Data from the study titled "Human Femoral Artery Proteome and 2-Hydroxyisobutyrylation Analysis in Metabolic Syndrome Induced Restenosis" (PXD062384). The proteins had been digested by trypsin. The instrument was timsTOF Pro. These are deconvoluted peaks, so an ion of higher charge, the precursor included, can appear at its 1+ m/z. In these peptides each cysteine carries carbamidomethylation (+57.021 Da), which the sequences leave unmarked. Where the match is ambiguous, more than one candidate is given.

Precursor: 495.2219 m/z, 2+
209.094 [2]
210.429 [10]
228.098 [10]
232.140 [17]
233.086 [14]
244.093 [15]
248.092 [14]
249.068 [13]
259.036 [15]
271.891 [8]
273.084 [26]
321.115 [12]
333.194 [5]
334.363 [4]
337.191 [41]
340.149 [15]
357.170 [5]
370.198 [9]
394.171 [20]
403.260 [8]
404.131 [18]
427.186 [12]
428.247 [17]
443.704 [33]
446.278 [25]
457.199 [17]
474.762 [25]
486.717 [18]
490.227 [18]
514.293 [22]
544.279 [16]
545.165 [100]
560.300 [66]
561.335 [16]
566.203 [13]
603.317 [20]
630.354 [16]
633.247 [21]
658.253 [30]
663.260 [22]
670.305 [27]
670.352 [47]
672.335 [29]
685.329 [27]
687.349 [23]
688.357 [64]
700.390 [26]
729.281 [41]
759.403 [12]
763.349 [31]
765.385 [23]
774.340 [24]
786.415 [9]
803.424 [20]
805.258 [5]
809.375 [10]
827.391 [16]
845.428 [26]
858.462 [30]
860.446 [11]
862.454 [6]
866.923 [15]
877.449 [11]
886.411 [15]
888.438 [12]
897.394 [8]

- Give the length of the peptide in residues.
  The peptide is 8 residues long.

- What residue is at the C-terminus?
  Lysine (K)

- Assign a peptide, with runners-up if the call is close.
  (+26.02)-DCQDIANK
Confidence in the match: 90%
Alternative assignments: -

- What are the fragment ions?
  y_4-NH3 (428.247), b_4 (545.165), y_5 (560.300), b_5 (658.253), y_6-H2O (670.352), y_6 (688.357), b_6 (729.281)

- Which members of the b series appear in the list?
  b4, b5 and b6.

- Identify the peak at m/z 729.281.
  The peak at m/z 729.281 is assigned to b_6, which represents the first 6 residues (DCQDIA), charge 1+.

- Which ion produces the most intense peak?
  For m/z 545.165, the assignment is b_4: the first 4 residues (DCQD), charge 1+.